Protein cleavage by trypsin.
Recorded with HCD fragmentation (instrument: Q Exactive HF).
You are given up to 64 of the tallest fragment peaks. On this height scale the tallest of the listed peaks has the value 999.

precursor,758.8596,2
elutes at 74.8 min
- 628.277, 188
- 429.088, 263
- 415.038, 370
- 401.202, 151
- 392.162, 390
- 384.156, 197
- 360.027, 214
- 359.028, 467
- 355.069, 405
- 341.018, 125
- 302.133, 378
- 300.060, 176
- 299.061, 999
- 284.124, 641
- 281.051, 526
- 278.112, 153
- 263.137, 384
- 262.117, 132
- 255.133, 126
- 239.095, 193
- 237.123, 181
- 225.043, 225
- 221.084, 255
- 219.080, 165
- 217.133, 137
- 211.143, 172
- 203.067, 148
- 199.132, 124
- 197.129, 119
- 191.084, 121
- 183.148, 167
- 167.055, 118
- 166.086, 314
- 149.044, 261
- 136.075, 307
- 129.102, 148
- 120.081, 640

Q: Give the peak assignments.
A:
* 120.081 = imm F
* 166.086 = y1
* 203.067 = b2
* 237.123 = y2
* 284.124 = b3-H2O
* 302.133 = b3
* 384.156 = y3
* 392.162 = PFM[Oxidation] internal
* 401.202 = b4
* 628.277 = y5

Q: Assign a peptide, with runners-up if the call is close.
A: {"DSVVLNFNPFM[Oxidation]AF": "high"}

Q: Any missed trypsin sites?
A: No site was missed.

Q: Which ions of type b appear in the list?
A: b2, b3 and b4.